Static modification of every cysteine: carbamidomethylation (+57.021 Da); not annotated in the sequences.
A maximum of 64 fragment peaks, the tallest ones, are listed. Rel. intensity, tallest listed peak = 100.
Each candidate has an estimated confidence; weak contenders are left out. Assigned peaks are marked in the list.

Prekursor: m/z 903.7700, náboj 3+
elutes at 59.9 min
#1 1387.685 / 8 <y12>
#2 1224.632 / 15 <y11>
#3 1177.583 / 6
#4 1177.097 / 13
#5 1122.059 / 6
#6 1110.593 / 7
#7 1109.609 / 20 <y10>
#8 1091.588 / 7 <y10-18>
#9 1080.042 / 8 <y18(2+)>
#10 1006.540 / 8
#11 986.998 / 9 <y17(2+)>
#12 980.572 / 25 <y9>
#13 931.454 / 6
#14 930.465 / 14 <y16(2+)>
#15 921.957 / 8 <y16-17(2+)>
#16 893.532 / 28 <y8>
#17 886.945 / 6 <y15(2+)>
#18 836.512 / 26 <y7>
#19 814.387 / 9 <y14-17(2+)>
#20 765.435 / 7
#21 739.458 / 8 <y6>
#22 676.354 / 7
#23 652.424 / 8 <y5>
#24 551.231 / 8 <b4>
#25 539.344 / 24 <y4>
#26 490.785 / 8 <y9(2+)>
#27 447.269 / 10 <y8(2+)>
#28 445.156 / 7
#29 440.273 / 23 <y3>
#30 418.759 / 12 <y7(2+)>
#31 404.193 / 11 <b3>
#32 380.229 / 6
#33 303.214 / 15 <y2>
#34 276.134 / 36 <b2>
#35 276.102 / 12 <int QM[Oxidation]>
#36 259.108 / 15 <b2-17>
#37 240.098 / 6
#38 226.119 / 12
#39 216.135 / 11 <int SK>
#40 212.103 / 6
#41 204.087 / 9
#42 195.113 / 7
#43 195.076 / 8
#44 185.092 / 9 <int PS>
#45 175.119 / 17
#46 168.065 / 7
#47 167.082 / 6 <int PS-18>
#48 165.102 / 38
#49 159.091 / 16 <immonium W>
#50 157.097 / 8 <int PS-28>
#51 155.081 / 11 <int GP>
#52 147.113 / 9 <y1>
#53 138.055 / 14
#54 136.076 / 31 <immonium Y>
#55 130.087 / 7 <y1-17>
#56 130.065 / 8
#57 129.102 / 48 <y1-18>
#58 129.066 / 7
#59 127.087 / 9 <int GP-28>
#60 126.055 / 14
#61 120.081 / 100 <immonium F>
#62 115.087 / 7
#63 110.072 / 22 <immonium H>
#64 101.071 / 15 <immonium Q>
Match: FQQM[Oxidation]WISKQEYDESGPSIVHRK (90%)
Modified residues: oxidation on M4
Elemental formula: C120H181N33O37S
Monoisotopic mass: 2708.3017 Da
Precursor mass error: -5.0 ppm
Intensity explained: 74%
Bond coverage: 18 of 21
Precursor neutral mass: 2708.288 Da

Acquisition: Organism: Homo sapiens. The sample: material: peripheral blood mononuclear cells; treatment: inflammatory stimulation plus dexamethasone; extract: cytoplasmic proteins. These are HCD spectra.